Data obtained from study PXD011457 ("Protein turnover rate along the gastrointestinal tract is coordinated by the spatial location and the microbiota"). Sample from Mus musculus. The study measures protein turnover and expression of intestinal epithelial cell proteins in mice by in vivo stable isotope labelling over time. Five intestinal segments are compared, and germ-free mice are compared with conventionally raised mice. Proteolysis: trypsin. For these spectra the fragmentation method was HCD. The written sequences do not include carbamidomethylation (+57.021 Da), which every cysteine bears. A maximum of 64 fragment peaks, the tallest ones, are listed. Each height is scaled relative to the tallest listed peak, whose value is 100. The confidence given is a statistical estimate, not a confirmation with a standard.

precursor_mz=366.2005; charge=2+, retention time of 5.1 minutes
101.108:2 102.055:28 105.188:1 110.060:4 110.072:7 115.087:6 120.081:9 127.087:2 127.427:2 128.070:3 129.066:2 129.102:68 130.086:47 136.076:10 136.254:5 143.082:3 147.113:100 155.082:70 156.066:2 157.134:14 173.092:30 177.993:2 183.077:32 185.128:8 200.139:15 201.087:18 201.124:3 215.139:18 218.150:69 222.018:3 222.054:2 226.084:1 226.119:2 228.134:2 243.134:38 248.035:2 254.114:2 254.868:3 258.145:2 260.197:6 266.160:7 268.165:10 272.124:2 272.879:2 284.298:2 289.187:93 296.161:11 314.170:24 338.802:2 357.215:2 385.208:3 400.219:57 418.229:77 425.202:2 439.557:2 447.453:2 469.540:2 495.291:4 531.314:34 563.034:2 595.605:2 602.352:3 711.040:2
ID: EALEAAK - firm, 98%
Mods: none
Theoretical neutral mass: 730.3861 Da
Share of listed intensity explained: 83%
Bond coverage: 6 of 6
Residues whose order the peaks leave open: none
Assignments: y1 147.113; y2 218.150; y3 289.187; y4 418.229; y5 531.314; y5²⁺ 266.160; y6 602.352; b2 201.087; b3 314.170; y1-H2O 129.102; y1-NH3 130.086; y2-H2O 200.139; y2-NH3 201.124; y4-H2O 400.219; b2-H2O 183.077; b3-H2O 296.161; b4-H2O 425.202; a1 102.055; a2 173.092; internal AA-CO 115.087; internal AA 143.082; internal AL-CO 157.134; internal AL 185.128; internal LE-CO 215.139; internal LE 243.134; internal EAA-H2O 254.114; internal EAA 272.124; internal ALEA 385.208; K immonium 101.108